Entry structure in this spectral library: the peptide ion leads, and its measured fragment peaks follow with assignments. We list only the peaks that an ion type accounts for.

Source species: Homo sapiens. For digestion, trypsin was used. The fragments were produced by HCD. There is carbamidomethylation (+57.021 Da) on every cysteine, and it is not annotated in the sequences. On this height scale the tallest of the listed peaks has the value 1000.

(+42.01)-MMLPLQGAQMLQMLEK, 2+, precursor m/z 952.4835
(101.072, 65) immonium Q; (102.056, 26) immonium E; (104.054, 859) immonium M; (129.103, 127) y1-H2O; (130.087, 94) y1-NH3; (147.113, 132) y1; (174.059, 31) b1; (183.150, 214) int LP-CO; (211.145, 186) int LP; (217.137, 27) int ML-CO
(242.151, 59) int LQ; (243.133, 24) int LE; (245.133, 22) int ML; (257.126, 30) int QGA; (258.145, 76) y2-H2O; (276.157, 92) y2; (305.100, 1000) b2; (339.204, 396) int PLQ; (389.240, 63) y3; (390.187, 26) a3
(396.225, 49) int PLQG; (418.184, 204) b3; (515.237, 27) b4; (520.285, 121) y4; (595.323, 66) int PLQGAQ; (629.812, 55) y11-H2O(2+); (630.322, 65) y5-H2O; (631.314, 53) y5-NH3; (638.823, 52) y11(2+); (648.341, 99) y5
(735.381, 60) y13-NH3(2+); (743.894, 365) y13(2+); (761.430, 116) y6; (800.431, 63) y14(2+); (813.394, 24) b7; (892.463, 103) y7; (1003.497, 55) y8-NH3; (1020.511, 77) y8; (1091.550, 55) y9; (1148.580, 332) y10
(1259.603, 29) y11-NH3; (1276.629, 78) y11; (1486.780, 272) y13
How sure: 99%

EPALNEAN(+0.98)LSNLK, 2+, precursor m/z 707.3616
(102.055, 112) a1; (129.102, 489) y1-H2O; (130.087, 345) y1-NH3; (147.113, 661) y1; (199.107, 231) a2; (209.092, 199) b2-H2O; (227.102, 101) b2; (260.196, 279) y2; (298.139, 93) b3; (299.172, 191) int ALN
(374.239, 177) y3; (393.212, 198) b4-H2O; (461.273, 344) y4; (507.255, 214) b5-H2O; (574.353, 299) y5; (636.304, 327) b6-H2O; (642.840, 204) y12(2+); (689.389, 366) y6; (760.424, 574) y7; (889.460, 658) y8
(986.475, 258) y9-NH3; (1003.505, 1000) y9; (1116.585, 84) y10; (1170.597, 332) y11-NH3
How sure: 90%

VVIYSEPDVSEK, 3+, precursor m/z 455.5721
(102.055, 521) immonium E; (129.102, 489) y1-H2O; (130.086, 330) y1-NH3; (136.076, 1000) immonium Y; (147.113, 610) y1; (171.149, 378) a2; (185.093, 82) int PD-CO; (185.165, 159) int VI-CO; (187.108, 92) int VS; (199.072, 187) int SE-H2O
(199.144, 462) b2; (213.087, 286) int PD; (213.160, 74) int VI; (217.082, 88) int SE; (249.160, 463) int IY-CO; (258.145, 135) y2-H2O; (276.156, 115) y2; (277.155, 145) int IY; (312.156, 118) int PDV; (312.228, 232) b3
(337.672, 721) y6(2+); (363.188, 336) y3; (399.188, 55) int PDVS; (462.256, 321) y4; (528.231, 68) int PDVSE; (577.284, 343) y5; (674.335, 631) y6; (785.364, 70) y7-H2O; (890.408, 86) y8
How sure: 99%

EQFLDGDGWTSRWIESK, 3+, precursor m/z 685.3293
(102.056, 124) a1; (120.081, 1000) immonium F; (129.103, 203) y1-H2O; (130.087, 94) y1-NH3; (147.113, 148) y1; (159.092, 111) immonium W; (173.056, 26) int DG; (216.134, 98) y2-H2O; (229.119, 38) int LD; (233.166, 265) int FL-CO
(234.146, 544) y2; (240.099, 740) b2-H2O; (241.082, 90) b2-NH3; (244.110, 24) int GW; (258.109, 269) b2; (261.161, 81) int FL; (288.083, 23) int DGD; (345.178, 165) y3-H2O; (363.188, 118) y3; (376.188, 81) int FLD
(387.167, 453) b3-H2O; (405.177, 50) b3; (476.273, 35) y4; (503.771, 31) y8(2+); (625.322, 288) y10(2+); (662.357, 27) y5; (682.834, 40) y11(2+); (702.343, 26) y12-H2O(2+); (711.346, 439) y12(2+); (759.855, 61) y13-H2O(2+)
(760.352, 74) y13-NH3(2+); (768.860, 549) y13(2+); (816.395, 38) y14-H2O(2+); (825.402, 245) y14(2+); (889.929, 25) y15-H2O(2+); (898.937, 228) y15(2+); (899.437, 280) y15(2+) iso1; (905.489, 45) y7; (1006.534, 95) y8; (1249.641, 42) y10
How sure: 99%